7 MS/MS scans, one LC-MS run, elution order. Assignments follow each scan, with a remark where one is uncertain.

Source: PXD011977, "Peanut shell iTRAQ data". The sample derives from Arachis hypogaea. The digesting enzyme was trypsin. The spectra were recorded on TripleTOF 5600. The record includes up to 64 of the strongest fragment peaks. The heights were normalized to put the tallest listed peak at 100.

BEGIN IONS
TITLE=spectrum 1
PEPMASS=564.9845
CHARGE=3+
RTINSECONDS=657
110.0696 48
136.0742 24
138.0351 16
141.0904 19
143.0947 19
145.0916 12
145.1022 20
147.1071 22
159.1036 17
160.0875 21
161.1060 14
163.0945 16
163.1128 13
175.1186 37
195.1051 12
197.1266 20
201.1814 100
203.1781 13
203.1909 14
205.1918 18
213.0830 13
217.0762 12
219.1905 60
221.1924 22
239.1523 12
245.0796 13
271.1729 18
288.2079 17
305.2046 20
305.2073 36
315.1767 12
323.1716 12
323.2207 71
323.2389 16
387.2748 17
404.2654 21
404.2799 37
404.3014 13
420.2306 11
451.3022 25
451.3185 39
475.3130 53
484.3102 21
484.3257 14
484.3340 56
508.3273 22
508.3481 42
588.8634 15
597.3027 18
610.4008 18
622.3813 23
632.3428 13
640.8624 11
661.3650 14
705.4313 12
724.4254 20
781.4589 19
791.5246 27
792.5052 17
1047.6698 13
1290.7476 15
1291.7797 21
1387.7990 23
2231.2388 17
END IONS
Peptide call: [+304.2054]-VAFTGSTDTGK[+304.2054] with an M+1 precursor
ID confidence: 0.99
Formula: C60[13C]14H122N18[15N]2O24 | Intensity explained: 15% | Protein: aldehyde dehydrogenase (NAD(+)) (Ahy_A05g022516, A0A445D0R5)
Interpreted peaks:
404.28  b1
451.32  y1
475.31  b2
508.35  y2
622.38  b3
705.43  b4-H2O
724.43  y4

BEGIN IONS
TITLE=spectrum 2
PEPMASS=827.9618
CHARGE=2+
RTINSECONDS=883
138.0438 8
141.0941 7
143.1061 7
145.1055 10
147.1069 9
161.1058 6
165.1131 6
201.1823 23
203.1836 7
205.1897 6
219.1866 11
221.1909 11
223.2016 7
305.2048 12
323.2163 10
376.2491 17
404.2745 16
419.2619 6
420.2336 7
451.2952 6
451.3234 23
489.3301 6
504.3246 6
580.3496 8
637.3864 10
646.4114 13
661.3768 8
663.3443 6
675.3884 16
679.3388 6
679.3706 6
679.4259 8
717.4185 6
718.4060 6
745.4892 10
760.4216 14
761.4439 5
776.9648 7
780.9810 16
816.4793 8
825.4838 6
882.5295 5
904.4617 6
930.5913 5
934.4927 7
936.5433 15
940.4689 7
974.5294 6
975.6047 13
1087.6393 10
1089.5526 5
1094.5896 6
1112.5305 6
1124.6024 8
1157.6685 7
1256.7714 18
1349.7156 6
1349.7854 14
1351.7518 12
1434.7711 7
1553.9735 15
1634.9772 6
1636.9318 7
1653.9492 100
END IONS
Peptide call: [+304.2054]-ALADYVHEK[+304.2054] with an M+1 precursor
ID confidence: 0.90
Formula: C61[13C]14H120N18[15N]2O21 | Intensity explained: 13%
Interpreted peaks:
376.25  b1
451.32  y1
489.33  b2
580.35  y2
675.39  b4
717.42  y3
816.48  y4
1094.59  y6

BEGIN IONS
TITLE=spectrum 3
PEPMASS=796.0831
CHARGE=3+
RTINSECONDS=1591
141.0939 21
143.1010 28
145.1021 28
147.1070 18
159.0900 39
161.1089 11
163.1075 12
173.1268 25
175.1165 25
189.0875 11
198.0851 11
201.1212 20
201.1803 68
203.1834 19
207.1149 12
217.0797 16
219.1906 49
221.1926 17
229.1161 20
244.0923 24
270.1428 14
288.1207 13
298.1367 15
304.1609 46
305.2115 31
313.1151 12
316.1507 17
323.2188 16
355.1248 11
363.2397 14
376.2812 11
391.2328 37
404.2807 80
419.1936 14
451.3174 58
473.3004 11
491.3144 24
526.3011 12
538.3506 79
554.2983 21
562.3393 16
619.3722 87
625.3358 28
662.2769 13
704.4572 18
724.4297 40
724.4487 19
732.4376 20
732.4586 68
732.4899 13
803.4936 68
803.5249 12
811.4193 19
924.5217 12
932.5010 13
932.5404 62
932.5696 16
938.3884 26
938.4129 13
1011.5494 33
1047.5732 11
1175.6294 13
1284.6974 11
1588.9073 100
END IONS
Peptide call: [+304.2054]-VSAGLAEN[+0.9840]QSLSEAWSK[+304.2054]
ID confidence: 0.90
Other candidates: [+304.2054]-VSAGLAENQ[+0.9840]SLSEAWSK[+304.2054] [0.05]
Localization is not certain.
Formula: C90[13C]14H168N26[15N]2O35 | Intensity explained: 46%
Interpreted peaks (first sequence):
159.09  imm(W)
244.09  internal-N[+0.9840]Q
288.12  internal-SEA
305.21  intact tag
376.28  a1
404.28  b1
451.32  y1
473.30  b2-H2O
491.31  b2
538.35  y2
554.30  y7-NH3++
619.37  b4
704.46  a5
724.43  y3
732.46  b5
803.49  b6
924.52  y5
932.54  b7
1011.55  y6
1047.57  b8
1175.63  b9

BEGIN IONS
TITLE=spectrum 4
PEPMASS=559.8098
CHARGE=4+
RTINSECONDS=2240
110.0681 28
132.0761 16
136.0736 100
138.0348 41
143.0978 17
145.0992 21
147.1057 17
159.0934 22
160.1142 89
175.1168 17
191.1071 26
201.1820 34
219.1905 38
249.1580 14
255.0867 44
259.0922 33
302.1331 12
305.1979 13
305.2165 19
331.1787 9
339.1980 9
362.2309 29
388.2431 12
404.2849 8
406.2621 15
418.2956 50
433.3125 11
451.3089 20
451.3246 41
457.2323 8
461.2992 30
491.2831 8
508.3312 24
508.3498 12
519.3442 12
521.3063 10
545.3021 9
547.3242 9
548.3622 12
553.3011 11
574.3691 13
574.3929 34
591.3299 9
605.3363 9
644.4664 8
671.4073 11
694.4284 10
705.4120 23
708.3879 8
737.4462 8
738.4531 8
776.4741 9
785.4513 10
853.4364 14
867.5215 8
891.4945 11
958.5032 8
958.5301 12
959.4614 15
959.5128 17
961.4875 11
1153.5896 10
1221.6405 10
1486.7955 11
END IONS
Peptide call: [+304.2054]-GVLYATEAVLNEYGK[+304.2054] with an M+1 precursor
ID confidence: 0.55
Other candidates: [+304.2054]-GVLYATEAVLN[+0.9840]EYGK[+304.2054] [0.25]; none of these [0.20]
The extra dalton could be deamidation or an isotope peak.
Interpreted peaks (first sequence):
136.07  imm(Y)
302.13  internal-ATE
362.23  b1
433.31  a2
451.32  y1
461.30  b2
508.33  y2
574.39  b3
671.41  y3
737.45  b4
738.45  b4 iso1

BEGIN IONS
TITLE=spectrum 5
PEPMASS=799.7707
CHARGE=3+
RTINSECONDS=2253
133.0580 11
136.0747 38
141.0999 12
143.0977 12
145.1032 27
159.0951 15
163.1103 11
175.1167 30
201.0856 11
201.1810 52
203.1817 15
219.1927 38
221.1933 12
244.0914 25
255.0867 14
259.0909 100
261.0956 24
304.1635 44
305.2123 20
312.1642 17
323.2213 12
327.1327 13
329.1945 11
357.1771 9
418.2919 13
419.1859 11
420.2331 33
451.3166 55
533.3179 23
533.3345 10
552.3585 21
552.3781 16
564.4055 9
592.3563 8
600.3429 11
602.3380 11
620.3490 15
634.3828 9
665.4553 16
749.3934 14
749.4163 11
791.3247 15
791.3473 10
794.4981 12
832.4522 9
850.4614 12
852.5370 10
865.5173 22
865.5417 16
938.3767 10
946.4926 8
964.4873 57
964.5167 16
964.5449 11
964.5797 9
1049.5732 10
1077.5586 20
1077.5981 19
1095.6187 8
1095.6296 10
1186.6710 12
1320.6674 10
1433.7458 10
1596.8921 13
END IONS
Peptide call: [+304.2054]-DLSETGGLN[+0.9840]QLVAELTK[+304.2054]
ID confidence: 0.60
Other candidates: [+304.2054]-DLSETGGLNQ[+0.9840]LVAELTK[+304.2054] [0.35]
Localization is not certain.
Interpreted peaks (first sequence):
305.21  intact tag
357.18  internal-LN[+0.9840]Q
420.23  b1
451.32  y1
533.32  b2
552.36  y2
592.36  a3
602.34  b3-H2O
620.35  b3
665.46  y3
749.39  b4
794.50  y4
850.46  b5
865.54  y5
946.49  b7-H2O
964.49  b7
964.58  y6
1049.57  a8
1077.56  b8
1320.67  b10
1433.75  b11

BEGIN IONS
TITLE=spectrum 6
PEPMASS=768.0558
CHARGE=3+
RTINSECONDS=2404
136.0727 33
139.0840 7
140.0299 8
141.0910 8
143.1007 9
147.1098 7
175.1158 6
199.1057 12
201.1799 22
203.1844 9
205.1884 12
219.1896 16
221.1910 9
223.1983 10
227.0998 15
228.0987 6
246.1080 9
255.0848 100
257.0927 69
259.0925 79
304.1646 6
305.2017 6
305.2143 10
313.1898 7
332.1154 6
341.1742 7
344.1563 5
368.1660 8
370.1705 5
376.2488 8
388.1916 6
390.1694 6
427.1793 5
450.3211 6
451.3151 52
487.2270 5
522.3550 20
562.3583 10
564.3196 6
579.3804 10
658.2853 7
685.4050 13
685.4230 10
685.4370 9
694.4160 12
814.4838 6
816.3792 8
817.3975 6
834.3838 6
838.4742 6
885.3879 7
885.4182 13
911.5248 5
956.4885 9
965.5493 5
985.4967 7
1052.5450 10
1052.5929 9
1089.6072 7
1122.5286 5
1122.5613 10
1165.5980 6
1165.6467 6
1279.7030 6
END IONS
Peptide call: SGTLFDNVLLTDDPEYAK[+304.2054]
ID confidence: 0.90
Formula: C96[13C]7H160N23[15N]O35 | Intensity explained: 15%
Interpreted peaks:
228.10  b3-H2O
246.11  b3
305.21  intact tag
451.32  y1
522.36  y2
685.42  y3
816.38  b8-H2O
834.38  b8
911.52  y5

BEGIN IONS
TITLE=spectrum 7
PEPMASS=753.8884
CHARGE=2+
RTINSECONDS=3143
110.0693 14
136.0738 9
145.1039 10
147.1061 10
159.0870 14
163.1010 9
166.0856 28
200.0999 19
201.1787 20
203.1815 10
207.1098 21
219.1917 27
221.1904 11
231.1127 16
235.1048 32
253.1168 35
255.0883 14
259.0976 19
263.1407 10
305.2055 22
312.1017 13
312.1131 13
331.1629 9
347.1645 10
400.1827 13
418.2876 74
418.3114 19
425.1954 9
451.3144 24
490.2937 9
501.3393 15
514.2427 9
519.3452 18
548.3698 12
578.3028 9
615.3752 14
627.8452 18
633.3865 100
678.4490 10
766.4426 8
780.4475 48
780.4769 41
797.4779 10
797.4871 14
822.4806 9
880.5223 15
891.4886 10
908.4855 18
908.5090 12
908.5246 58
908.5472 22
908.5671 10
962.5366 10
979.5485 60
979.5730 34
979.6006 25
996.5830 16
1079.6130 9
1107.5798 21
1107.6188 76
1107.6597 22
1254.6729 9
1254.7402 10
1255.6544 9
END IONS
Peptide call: [+304.2054]-LTNFQAQFSF
ID confidence: 0.99
Formula: C64[13C]7H103N16[15N]O19 | Intensity explained: 36%
Interpreted peaks:
166.09  y1
235.10  y2-H2O
253.12  y2
400.18  y3
501.34  b2-H2O
519.35  b2
615.38  b3-H2O
633.39  b3
780.45  b4
891.49  b5-NH3
908.51  b5
979.55  b6
1079.61  a7
1107.62  b7
1254.67  b8